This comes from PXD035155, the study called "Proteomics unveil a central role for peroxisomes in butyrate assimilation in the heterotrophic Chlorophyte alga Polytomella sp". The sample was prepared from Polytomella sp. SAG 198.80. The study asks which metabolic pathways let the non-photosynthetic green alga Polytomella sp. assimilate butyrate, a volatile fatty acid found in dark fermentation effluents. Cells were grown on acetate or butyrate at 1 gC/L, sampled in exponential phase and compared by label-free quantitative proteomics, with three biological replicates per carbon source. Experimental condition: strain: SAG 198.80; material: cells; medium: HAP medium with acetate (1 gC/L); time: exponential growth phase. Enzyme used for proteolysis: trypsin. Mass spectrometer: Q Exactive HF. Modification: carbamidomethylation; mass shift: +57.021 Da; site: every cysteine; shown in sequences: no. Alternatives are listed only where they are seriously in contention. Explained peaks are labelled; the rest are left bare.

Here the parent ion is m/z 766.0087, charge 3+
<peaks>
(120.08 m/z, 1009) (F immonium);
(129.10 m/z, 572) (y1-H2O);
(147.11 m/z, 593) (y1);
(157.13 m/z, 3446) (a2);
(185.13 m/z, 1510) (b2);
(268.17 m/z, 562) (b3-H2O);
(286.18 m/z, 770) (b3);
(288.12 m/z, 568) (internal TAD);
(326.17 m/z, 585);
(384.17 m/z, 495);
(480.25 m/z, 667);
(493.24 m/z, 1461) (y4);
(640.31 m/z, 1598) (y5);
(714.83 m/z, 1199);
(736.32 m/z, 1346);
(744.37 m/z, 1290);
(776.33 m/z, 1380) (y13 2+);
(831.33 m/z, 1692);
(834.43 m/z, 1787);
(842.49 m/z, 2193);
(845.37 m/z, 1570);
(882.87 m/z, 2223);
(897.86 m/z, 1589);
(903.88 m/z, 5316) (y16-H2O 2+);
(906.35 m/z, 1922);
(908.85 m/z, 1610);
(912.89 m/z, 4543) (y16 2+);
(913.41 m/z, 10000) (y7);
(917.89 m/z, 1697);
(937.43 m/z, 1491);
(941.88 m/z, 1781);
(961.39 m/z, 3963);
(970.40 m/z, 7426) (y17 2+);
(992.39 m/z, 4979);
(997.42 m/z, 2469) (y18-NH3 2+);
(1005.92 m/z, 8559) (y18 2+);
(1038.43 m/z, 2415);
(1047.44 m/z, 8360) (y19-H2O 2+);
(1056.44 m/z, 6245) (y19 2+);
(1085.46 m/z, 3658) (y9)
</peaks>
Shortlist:
  ALTADSSVISEVGDSWFNTMK, carrying a potassium ion in place of a proton (+37.956 Da) at an undetermined site | 0.90
Neutral mass: 2295.004 Da